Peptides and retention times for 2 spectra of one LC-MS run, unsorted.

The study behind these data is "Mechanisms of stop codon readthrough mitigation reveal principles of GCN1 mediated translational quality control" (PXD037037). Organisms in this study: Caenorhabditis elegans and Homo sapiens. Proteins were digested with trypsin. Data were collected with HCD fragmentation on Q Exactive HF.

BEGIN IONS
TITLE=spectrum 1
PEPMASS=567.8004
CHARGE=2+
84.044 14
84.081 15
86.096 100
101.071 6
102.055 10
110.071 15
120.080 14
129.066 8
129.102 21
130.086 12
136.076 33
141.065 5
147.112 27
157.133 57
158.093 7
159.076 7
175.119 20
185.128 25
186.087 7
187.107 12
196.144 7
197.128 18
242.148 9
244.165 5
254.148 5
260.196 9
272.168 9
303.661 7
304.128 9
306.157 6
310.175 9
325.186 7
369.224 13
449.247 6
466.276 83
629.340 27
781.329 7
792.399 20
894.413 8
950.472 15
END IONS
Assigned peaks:
- L/I immonium, 86.096
- Y immonium, 136.076
- GT-H2O internal, 141.065
- a2, 157.133
- y1-NH3, 158.093
- GT internal, 159.076
- y1, 175.119
- b2, 185.128
- b3, 242.148
- y2, 272.168
- b4-H2O, 325.186
- y3, 369.224
- y4-NH3, 449.247
- y4, 466.276
- y5, 629.340
- y6, 792.399
- y8, 950.472
Call: ALGTYYPPPR (near certain, 99%)
Elution time: 47.5 minutes

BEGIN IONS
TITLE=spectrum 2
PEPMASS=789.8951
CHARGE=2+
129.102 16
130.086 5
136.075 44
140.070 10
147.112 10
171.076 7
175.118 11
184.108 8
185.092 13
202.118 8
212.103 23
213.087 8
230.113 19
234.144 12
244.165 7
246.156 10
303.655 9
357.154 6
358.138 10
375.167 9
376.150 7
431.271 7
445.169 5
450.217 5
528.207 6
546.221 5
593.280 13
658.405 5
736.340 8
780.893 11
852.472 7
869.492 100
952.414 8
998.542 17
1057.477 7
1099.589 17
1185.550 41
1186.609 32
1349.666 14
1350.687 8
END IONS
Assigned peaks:
- Y immonium, 136.075
- y1, 175.118
- a2, 202.118
- b2-H2O, 212.103
- b2-NH3, 213.087
- b2, 230.113
- y2, 246.156
- b3-H2O, 375.167
- b3-NH3, 376.150
- y3, 431.271
- y5, 658.405
- prec-H2O++, 780.893
- y7-NH3, 852.472
- y7, 869.492
- y8, 998.542
- y9, 1099.589
- y10, 1186.609
- y11, 1349.666
Call: QTYSTEPNNLK(cam)AR (very likely, 90%)
Elution time: 23.1 minutes